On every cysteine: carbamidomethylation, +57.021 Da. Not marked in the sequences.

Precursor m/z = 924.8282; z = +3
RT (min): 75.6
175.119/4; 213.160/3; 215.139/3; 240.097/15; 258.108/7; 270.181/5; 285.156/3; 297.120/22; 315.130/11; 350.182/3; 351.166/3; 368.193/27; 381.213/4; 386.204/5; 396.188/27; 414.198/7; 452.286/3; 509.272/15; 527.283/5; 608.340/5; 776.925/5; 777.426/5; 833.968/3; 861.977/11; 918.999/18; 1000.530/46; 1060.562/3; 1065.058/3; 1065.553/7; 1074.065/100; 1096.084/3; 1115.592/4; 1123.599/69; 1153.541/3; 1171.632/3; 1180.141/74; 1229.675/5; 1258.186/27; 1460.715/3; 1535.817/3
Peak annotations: 175.119 y1 +R | 776.925 y14++ | 861.977 y16++ +GL | 918.999 y17++ +N | 1000.530 y18++ +Y | 1074.065 y19++ +F | 1123.599 y20++ +V | 1180.141 y21++ +L | 1229.675 y22++ +V | 1258.186 y23++ +G | 258.108 b2 +EQ | 315.130 b3 +G | 414.198 b4 +V | 527.283 b5 +L | 1535.817 y14-NH3 | 1065.058 y19-H2O++ | 1065.553 y19-NH3++ | 1171.632 y21-NH3++ | 240.097 b2-H2O | 297.120 b3-H2O | 396.188 b4-H2O | 509.272 b5-H2O | 608.340 b6-H2O | 386.204 a4 | 213.160 internal VL | 215.139 internal LT | 270.181 internal GVL | 285.156 internal QGV | 777.426 y14++ isotope
Candidates, best first:
* EQGVLVFYNGLSASVLRQLTYSTAR [90%]
Molecular formula: C124H198N34O38; Calculated monoisotopic mass: 2771.4606 Da; Mass error: +0.8 ppm; Share of listed intensity explained: 90%; Cleavages seen: 10 of 24; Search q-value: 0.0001; Protein match: BcDNA.GH02431 (Dic1, Q9Y166); Position in protein: 53-77; Measured neutral mass: 2771.463 Da

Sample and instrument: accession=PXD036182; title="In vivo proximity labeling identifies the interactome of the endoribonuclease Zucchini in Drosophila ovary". The biological source of the sample is Drosophila melanogaster. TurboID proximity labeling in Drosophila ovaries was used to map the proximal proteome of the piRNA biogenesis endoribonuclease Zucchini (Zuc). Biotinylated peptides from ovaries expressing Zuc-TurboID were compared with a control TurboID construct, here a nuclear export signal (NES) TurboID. Sample conditions: material: ovary; genotype: transgenic Zucchini-TurboID; treatment: bait: Zucchini-TurboID; extract: streptavidin-enriched biotinylated peptides. Peptides were generated by digestion with trypsin. Instrument = Orbitrap Eclipse; fragmentation = HCD.